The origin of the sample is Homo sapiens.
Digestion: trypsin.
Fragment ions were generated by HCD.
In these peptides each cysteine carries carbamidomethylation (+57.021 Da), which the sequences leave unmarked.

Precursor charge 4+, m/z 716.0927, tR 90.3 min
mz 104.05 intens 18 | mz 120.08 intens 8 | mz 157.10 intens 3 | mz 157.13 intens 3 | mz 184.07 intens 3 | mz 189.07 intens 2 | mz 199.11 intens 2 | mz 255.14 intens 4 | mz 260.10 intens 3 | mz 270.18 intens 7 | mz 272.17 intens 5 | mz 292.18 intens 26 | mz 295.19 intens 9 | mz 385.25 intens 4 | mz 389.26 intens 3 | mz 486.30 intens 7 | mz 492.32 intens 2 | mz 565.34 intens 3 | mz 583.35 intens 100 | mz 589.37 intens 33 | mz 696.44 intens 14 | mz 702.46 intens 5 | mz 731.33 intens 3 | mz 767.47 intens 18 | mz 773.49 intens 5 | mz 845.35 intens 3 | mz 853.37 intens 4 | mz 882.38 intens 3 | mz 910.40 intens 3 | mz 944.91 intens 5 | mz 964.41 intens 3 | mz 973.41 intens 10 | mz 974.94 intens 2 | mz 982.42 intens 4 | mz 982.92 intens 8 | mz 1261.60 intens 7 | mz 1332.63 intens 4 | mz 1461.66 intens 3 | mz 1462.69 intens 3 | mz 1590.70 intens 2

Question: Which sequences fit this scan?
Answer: VGLFAEMTHFQAEEDGGSGMALPTLPR - 99%

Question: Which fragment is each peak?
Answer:
mz,ion
272.17,y2
385.25,y3
486.30,y4
583.35,y5
292.18,y5++
696.44,y6
767.47,y7
157.10,b2
270.18,b3
1261.60,b11
1332.63,b12
1461.66,b13
731.33,b13++
853.37,b15++
910.40,b17++
982.42,b19++
255.14,y2-NH3
565.34,y5-H2O
944.91,b18-H2O++
973.41,b19-H2O++
189.07,int. GM
199.11,int. PT
260.10,int. GMA
104.05,immonium M
120.08,immonium F
982.92,b19++ iso1

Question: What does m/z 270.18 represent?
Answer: Ion: b3. m/z: 270.18. Corresponds to the first 3 residues (VGL), charge 1+.

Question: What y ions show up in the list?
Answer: y2, y3, y4, y5, y6 and y7.